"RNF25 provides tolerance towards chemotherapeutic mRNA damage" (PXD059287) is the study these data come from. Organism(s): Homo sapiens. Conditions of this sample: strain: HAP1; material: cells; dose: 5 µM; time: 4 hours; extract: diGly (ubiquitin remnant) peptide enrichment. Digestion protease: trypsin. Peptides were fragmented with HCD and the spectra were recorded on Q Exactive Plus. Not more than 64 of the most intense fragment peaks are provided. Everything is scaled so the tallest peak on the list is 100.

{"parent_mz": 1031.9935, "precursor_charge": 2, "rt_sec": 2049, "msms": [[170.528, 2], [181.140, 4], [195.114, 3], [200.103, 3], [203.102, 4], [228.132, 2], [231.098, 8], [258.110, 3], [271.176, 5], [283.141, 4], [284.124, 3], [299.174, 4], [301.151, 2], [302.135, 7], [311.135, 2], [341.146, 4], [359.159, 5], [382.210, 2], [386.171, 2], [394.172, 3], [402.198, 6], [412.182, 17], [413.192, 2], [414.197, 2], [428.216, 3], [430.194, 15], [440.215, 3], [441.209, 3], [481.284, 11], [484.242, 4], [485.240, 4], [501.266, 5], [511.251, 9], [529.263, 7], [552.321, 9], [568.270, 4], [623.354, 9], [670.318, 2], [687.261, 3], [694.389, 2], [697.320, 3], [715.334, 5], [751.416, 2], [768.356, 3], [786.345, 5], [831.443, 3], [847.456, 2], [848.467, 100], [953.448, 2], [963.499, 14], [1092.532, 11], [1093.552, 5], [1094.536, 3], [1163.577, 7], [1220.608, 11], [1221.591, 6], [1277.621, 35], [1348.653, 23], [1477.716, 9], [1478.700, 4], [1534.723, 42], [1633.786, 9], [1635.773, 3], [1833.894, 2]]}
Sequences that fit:
  TEAGAVGEAGGAEDPGAAAGGSVR[Label:13C(6)] [high, 99%]
Modifications: a heavy SILAC label on R24 | Error: +3.2 ppm | Matched intensity: 81% | Bond coverage: 18 of 23 | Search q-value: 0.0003 | Source protein: Nonsense-mediated mRNA decay factor SMG8 (SMG8, Q8ND04) | Protein positions: 94-117 | Species: Homo sapiens | Measured neutral mass: 2061.972 Da | Stretches of unproven order: T1-E2, G7-E8, G20-V23
Marked peaks:
y1	181.140
internal AGA	200.103
a2	203.102
b2	231.098
internal EAG	258.110
b3-H2O	284.124
internal AGAV	299.174
internal GGSV	301.151
b3	302.135
b4-H2O	341.146
b4	359.159
a5	402.198
b5-H2O	412.182
b5	430.194
y5	481.284
a6	501.266
b6-H2O	511.251
b6	529.263
y6	552.321
b7-H2O	568.270
y7	623.354
y8	694.389
b8-H2O	697.320
b8	715.334
y9	751.416
b9-H2O	768.356
y10-NH3	831.443
y10	848.467
y11	963.499
y12	1092.532
y13	1163.577
y14	1220.608
y15	1277.621
y16	1348.653
y18	1534.723
y19	1633.786